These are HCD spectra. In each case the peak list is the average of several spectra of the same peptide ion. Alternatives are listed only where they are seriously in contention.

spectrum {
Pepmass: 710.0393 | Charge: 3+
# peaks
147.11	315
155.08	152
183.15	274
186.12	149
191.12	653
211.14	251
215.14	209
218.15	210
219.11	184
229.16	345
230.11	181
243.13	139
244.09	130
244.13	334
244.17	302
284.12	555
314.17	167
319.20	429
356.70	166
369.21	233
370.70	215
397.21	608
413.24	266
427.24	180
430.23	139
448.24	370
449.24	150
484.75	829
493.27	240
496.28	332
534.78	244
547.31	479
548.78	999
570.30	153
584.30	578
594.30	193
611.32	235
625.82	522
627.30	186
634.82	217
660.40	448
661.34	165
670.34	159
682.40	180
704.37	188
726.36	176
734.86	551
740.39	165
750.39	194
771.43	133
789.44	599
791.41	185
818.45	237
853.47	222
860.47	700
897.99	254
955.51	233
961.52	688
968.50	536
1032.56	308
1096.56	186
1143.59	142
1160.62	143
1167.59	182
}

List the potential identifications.
AFDHRLIDQATAEIVETAK [firm]

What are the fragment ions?
| m/z | ion |
|---|---|
| 147.11 | y1 |
| 191.12 | a2 |
| 215.14 | int. EI-CO |
| 218.15 | y2 |
| 219.11 | b2 |
| 243.13 | int. EI |
| 244.09 | int. DQ |
| 244.13 | int. ATA |
| 314.17 | int. AEI |
| 319.20 | y3 |
| 370.70 | b6^2 |
| 413.24 | int. AEIV |
| 427.24 | b7^2 |
| 430.23 | y4-H2O |
| 448.24 | y4 |
| 449.24 | y4 13C |
| 484.75 | b8^2 |
| 547.31 | y5 |
| 548.78 | b9^2 |
| 584.30 | b10^2 |
| 625.82 | b11-H2O^2 |
| 627.30 | b5 |
| 634.82 | b11^2 |
| 660.40 | y6 |
| 661.34 | b12-H2O^2 |
| 670.34 | b12^2 |
| 704.37 | p-NH3^3 |
| 726.36 | b13-NH3^2 |
| 734.86 | b13^2 |
| 740.39 | b6 |
| 771.43 | y7-H2O |
| 789.44 | y7 |
| 791.41 | b14^2 |
| 853.47 | b7 |
| 860.47 | y8 |
| 897.99 | y16^2 |
| 955.51 | y17^2 |
| 961.52 | y9 |
| 968.50 | b8 |
| 1032.56 | y10 |
| 1096.56 | b9 |
| 1143.59 | y11-NH3 |
| 1160.62 | y11 |
| 1167.59 | b10 |

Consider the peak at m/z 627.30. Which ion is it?
The peak at m/z 627.30 comes from b5, that is, the first 5 residues (AFDHR), charge 1+.

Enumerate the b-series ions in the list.
b2, b5, b6, b7, b8, b9, b10, b11, b12, b13 and b14.

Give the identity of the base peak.
m/z 548.78 is b9^2: the first 9 residues (AFDHRLIDQ), charge 2+.